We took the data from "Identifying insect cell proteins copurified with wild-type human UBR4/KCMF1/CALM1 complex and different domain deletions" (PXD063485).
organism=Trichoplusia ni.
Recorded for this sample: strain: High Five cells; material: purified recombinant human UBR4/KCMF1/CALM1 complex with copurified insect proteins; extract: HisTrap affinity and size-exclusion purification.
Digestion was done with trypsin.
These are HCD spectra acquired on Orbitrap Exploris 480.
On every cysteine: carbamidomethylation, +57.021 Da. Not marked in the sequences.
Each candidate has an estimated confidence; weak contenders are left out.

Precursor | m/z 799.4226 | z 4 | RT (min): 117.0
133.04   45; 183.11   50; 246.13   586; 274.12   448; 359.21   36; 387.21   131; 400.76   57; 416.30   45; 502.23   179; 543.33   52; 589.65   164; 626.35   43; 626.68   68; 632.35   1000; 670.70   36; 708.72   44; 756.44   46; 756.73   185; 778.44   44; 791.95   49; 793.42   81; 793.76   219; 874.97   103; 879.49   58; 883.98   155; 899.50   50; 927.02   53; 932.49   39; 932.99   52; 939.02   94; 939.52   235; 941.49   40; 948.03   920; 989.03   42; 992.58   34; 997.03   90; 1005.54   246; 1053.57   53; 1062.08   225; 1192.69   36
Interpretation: SRSQLEQQTIEAASTSDAVSLITYVQQLK (confidence 60%)
Precursor neutral mass: 3193.661 Da
Fragment matches: 778.44 = y6 | 879.49 = y7 | 992.58 = y8 | 1192.69 = y10